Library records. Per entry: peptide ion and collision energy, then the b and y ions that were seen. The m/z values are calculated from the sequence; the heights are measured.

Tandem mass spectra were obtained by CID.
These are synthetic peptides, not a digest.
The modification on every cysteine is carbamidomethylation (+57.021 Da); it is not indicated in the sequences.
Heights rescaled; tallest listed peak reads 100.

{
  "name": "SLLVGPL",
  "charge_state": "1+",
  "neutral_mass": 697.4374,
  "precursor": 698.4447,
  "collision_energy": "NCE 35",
  "peaks": [[201.123, 5, "b2+"], [229.155, 36, "y2+"], [286.176, 26, "y3+"], [314.207, 57, "b3+"], [385.245, 85, "y4+"], [413.276, 78, "b4+"], [470.297, 100, "b5+"], [498.329, 49, "y5+"], [567.350, 16, "b6+"], [611.413, 2, "y6+"]]
}

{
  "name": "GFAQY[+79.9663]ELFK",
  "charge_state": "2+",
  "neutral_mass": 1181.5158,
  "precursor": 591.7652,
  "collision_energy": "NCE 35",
  "peaks": [[205.097, 10, "b2+"], [276.134, 10, "b3+"], [294.181, 7, "y2+"], [404.193, 4, "b4+"], [407.265, 3, "y3+"], [454.202, 11, "y6++"], [489.720, 100, "y7++"], [536.308, 6, "y4+"], [563.254, 6, "y8++"], [647.223, 3, "b5+"], [776.265, 1, "b6+"], [779.338, 38, "y5+"], [889.349, 12, "b7+"], [907.396, 23, "y6+"], [978.433, 25, "y7+"], [1036.418, 12, "b8+"]]
}

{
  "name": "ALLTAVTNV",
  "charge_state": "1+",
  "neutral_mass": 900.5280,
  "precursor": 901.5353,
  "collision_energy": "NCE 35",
  "peaks": [[298.213, 2, "b3+"], [333.177, 3, "y3+"], [399.260, 5, "b4+"], [432.245, 5, "y4+"], [470.297, 28, "b5+"], [503.282, 8, "y5+"], [569.366, 100, "b6+"], [604.330, 17, "y6+"], [670.413, 51, "b7+"], [717.414, 12, "y7+"], [784.456, 53, "b8+"]]
}

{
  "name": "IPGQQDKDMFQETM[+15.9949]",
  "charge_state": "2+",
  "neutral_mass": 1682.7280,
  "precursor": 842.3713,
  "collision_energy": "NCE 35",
  "peaks": [[267.101, 14, "y2+"], [268.166, 1, "b3+"], [396.144, 10, "y3+"], [507.240, 9, "b9++"], [524.202, 19, "y4+"], [580.774, 3, "b10++"], [639.310, 19, "b6+"], [644.803, 8, "b11++"], [671.271, 17, "y5+"], [708.792, 1, "y11++"], [709.324, 26, "b12++"], [737.303, 8, "y12++"], [759.848, 65, "b13++"], [767.405, 17, "b7+"], [785.829, 100, "y13++"], [802.311, 15, "y6+"], [882.432, 24, "b8+"], [917.338, 4, "y7+"], [1013.472, 31, "b9+"], [1045.433, 18, "y8+"], [1160.460, 68, "y9+"], [1288.518, 60, "y10+"], [1417.642, 50, "b12+"], [1473.599, 10, "y12+"], [1518.689, 8, "b13+"]]
}

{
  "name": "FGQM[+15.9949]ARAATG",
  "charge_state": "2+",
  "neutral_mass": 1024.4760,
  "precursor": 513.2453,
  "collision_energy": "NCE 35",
  "peaks": [[177.087, 21, "y2+"], [205.097, 3, "b2+"], [248.124, 2, "y3+"], [319.161, 2, "y4+"], [333.156, 12, "b3+"], [354.168, 5, "b6++"], [389.687, 9, "b7++"], [411.200, 53, "y8++"], [425.205, 55, "b8++"], [439.711, 19, "y9++"], [475.262, 100, "y5+"], [480.191, 14, "b4+"], [546.299, 21, "y6+"], [551.228, 7, "b5+"], [693.335, 28, "y7+"], [707.329, 17, "b6+"], [778.366, 14, "b7+"], [821.393, 5, "y8+"], [849.404, 72, "b8+"], [878.415, 9, "y9+"]]
}

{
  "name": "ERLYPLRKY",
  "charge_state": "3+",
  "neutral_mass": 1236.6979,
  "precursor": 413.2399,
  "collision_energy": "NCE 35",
  "peaks": [[182.081, 16, "y1+"], [281.653, 2, "b4++"], [286.151, 14, "b2+"], [310.176, 4, "y2+"], [330.179, 26, "b5++"], [338.711, 100, "y5++"], [386.721, 5, "b6++"], [399.235, 53, "b3+"], [420.242, 4, "y6++"], [464.772, 23, "b7++"], [466.277, 26, "y3+"], [476.784, 11, "y7++"], [528.819, 84, "b8++"], [562.298, 82, "b4+"], [579.361, 33, "y4+"], [659.351, 11, "b5+"], [676.414, 74, "y5+"], [772.435, 2, "b6+"]]
}

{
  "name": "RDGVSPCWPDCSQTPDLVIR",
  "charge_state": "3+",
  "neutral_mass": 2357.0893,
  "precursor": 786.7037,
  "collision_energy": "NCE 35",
  "peaks": [[258.132, 1, "b5++"], [272.135, 2, "b2+"], [288.203, 8, "y2+"], [329.157, 2, "b3+"], [356.721, 4, "y6++"], [386.674, 2, "b7++"], [387.271, 7, "y3+"], [407.245, 2, "y7++"], [428.225, 11, "b4+"], [471.274, 5, "y8++"], [479.714, 12, "b8++"], [500.355, 10, "y4+"], [514.790, 2, "y9++"], [515.257, 31, "b5+"], [528.240, 7, "b9++"], [585.753, 15, "b10++"], [594.806, 9, "y10++"], [612.310, 3, "b6+"], [615.382, 7, "y5+"], [652.319, 4, "y11++"], [665.769, 15, "b11++"], [700.846, 100, "y12++"], [709.285, 14, "b12++"], [712.435, 71, "y6+"], [772.341, 37, "b7+"], [773.314, 37, "b13++"], [793.885, 3, "y13++"], [813.483, 41, "y7+"], [823.838, 62, "b14++"], [872.364, 2, "b15++"], [873.901, 2, "y14++"], [922.427, 52, "y15++"], [929.878, 5, "b16++"], [941.541, 13, "y8+"], [958.420, 69, "b8+"], [965.943, 12, "y16++"], [986.420, 11, "b17++"], [1015.477, 3, "y17++"], [1028.573, 15, "y9+"], [1035.954, 13, "b18++"], [1055.473, 3, "b9+"], [1092.496, 16, "b19++"], [1101.501, 2, "y19++"], [1170.500, 8, "b10+"], [1188.604, 3, "y10+"], [1303.631, 3, "y11+"], [1330.530, 2, "b11+"], [1400.684, 21, "y12+"], [1417.562, 2, "b12+"], [1646.669, 2, "b14+"]]
}

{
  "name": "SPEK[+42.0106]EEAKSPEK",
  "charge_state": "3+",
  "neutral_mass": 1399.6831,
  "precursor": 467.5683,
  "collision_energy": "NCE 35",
  "peaks": [[147.113, 9, "y1+"], [185.092, 16, "b2+"], [294.671, 3, "y5++"], [314.135, 16, "b3+"], [330.190, 72, "y6++"], [373.208, 9, "y3+"], [394.711, 16, "y7++"], [459.232, 31, "y8++"], [460.240, 22, "y4+"], [484.240, 9, "b4+"], [514.748, 6, "b9++"], [544.285, 69, "y9++"], [563.275, 3, "b10++"], [588.335, 9, "y5+"], [608.806, 100, "y10++"], [613.283, 22, "b5+"], [627.796, 22, "b11++"], [657.333, 47, "y11++"], [659.372, 6, "y6+"], [742.325, 22, "b6+"], [788.415, 3, "y7+"], [813.362, 6, "b7+"], [941.457, 6, "b8+"]]
}